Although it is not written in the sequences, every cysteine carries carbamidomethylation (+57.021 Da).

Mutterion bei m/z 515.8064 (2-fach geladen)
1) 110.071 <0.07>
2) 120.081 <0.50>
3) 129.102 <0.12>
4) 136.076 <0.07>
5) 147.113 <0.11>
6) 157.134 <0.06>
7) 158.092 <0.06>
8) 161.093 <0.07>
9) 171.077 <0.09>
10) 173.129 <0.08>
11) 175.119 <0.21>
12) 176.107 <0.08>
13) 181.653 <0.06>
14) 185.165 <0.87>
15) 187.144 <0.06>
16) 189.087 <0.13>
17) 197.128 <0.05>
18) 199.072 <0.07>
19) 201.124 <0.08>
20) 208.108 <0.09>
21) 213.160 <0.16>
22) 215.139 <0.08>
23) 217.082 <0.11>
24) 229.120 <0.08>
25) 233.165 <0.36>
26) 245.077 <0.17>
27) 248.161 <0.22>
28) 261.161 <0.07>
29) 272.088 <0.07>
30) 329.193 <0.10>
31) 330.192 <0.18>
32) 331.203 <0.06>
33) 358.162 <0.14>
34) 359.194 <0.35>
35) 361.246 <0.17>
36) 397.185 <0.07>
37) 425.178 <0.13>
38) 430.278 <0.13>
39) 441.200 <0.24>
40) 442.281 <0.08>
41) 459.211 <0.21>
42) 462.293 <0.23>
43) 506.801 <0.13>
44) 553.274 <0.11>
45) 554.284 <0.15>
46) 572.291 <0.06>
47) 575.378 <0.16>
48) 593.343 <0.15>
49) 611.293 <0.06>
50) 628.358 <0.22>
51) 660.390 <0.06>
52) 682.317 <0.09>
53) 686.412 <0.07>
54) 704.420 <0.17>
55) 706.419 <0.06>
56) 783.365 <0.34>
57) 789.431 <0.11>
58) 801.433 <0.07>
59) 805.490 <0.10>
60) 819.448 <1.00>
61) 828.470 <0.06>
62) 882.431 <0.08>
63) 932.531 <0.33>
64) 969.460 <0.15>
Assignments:
* 136.076 = Y immonium
* 158.092 = y1-NH3+
* 175.119 = y1+
* 208.108 = b2-H2O+
* 331.203 = y3+
* 430.278 = y4+
* 506.801 = precursor-H2O++
* 593.343 = y5+
* 706.419 = y6+
* 805.490 = y7+
Matches:
1. QPVLYVVGR: 0.90
PTMs: none | Chemical formula: C48H79N13O12 | Theoretical neutral mass: 1029.5971 Da | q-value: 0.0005 | Protein match: ATP synthase gamma chain (atpG, P9WPU9) | Location: 113-121 | Organism: Mycobacterium tuberculosis | Order taken from the database: Q1-P2, V7-G8
Likely interfering peptide: VLDELTLTK, 2+, precursor 516.30. Ions: y1+ 147.113, b2+ 213.160, y2+ 248.161, y3+ 361.246, y4+ 462.293, y5+ 575.378, y6+ 704.420, y7+ 819.448, y8+ 932.531

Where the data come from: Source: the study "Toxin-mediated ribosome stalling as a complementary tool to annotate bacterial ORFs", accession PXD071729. The biological source of the sample is Mycobacterium tuberculosis H37Rv. The study uses induction of the ribosome-stalling toxin VapC4 in Mycobacterium tuberculosis to find newly synthesized proteins and help annotate open reading frames. A vapC4 expression plasmid was induced (or not) with anhydrotetracycline in a parental strain and a vapBC4 deletion strain, and nascent proteins were labelled and enriched. Cultures induced with anhydrotetracycline 36 h, labelled with azidohomoalanine 12 h; newly synthesized proteins captured on alkyne click-chemistry resin, on-column trypsin digestion; label-free LC-MS/MS on Orbitrap Eclipse. Proteins were cut into peptides with trypsin. Recorded on Orbitrap Eclipse.